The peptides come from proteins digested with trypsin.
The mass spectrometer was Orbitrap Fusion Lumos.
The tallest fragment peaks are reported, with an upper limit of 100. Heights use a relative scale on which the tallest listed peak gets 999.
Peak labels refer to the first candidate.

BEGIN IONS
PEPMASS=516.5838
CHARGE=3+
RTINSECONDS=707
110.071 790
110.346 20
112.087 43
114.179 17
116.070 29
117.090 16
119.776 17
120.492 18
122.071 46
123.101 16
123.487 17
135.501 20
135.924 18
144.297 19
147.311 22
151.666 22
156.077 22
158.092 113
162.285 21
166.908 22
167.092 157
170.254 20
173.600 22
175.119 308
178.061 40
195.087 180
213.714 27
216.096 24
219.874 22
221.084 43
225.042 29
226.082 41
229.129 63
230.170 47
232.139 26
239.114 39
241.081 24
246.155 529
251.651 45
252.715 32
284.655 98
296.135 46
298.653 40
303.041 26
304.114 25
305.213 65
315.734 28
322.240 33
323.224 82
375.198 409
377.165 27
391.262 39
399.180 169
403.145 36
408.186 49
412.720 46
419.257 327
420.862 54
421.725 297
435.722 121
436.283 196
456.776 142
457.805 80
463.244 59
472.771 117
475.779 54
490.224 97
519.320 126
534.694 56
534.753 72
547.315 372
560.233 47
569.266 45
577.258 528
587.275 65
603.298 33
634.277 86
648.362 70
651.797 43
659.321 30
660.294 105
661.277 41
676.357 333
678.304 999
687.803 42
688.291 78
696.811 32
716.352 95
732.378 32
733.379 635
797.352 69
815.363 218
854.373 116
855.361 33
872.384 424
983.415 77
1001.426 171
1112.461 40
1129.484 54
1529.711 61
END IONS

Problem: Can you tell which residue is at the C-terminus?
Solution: R (arginine).

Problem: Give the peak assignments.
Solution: y1 175.119, y2 246.155, y3 375.198, y4 490.224, y5 577.258, y6 678.304, y7 815.363, y7 2+ 408.186, y8 872.384, y9 1001.426, y10 1129.484, y10 3+ 377.165, b1 419.257, b2 547.315, b3 676.357, b4 733.379, b5 2+ 435.722, b8 2+ 587.275, b9 2+ 651.797, y1-NH3 158.092, y2-NH3 229.129, y5-NH3 560.233, y6-H2O 660.294, y6-NH3 661.277, y7-H2O 797.352, y7-H2O 2+ 399.180, y8-H2O 854.373, y8-NH3 855.361, y9-H2O 983.415, y10-NH3 1112.461, b4-NH3 716.352, a1 391.262, a2 519.320, a3 648.362, GH-CO internal 167.092, GH internal 195.087, HT internal 239.114, GHT internal 296.135, TSD internal 304.114, SDEA internal 403.145, immonium H 110.071, immonium R-NH3 112.087, cleaved tag 305.213

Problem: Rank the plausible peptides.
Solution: (tmtpro)-NQEGHTSDEAR
Probability correct: 0.99